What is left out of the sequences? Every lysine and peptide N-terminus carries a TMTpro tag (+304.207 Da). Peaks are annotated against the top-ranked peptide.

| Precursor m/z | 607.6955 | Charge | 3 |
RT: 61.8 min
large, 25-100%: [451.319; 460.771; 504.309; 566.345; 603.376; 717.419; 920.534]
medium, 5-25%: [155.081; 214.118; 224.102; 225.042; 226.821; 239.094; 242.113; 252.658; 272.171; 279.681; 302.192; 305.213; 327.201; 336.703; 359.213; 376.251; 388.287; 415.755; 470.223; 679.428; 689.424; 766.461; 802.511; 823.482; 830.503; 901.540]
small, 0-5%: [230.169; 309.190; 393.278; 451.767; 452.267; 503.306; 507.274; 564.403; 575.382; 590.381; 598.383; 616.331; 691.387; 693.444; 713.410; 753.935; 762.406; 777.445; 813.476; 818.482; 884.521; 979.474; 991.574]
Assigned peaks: 451.319 y(1)+, 566.345 y(2)+, 679.428 y(3)+, 766.461 y(4)+, 823.482 y(5)+, 920.534 y(6)+, 460.771 y(6)++, 991.574 y(7)+, 376.251 b(1)+, 504.309 b(2)+, 603.376 b(3)+, 717.419 b(4)+, 830.503 b(5)+, 901.540 b(6)+, 451.767 y(6)-H2O++, 813.476 b(5)-NH3+, 884.521 b(6)-NH3+, 575.382 a(3)+, 689.424 a(4)+, 802.511 a(5)+, 155.081 internal PG, 214.118 internal VN, 224.102 internal PGS-H2O, 242.113 internal PGS, 327.201 internal VNI, 470.223 internal PGSLD, 305.213 whole tag
Candidate sequences:
- AQVNIAPGSLDK, probability 0.99
Modified residues: only the fixed ones; Elemental formula: C68[13C]14H139N17[15N]4O24; Precursor mass error: -0.3 ppm; Backbone bonds with an ion: 11 of 11; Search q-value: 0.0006; Measured neutral mass: 1820.065 Da; Specificity: one end was not made by the enzyme

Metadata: Digestion of the proteins employed trypsin. The experiment used Orbitrap Fusion Lumos as its mass spectrometer.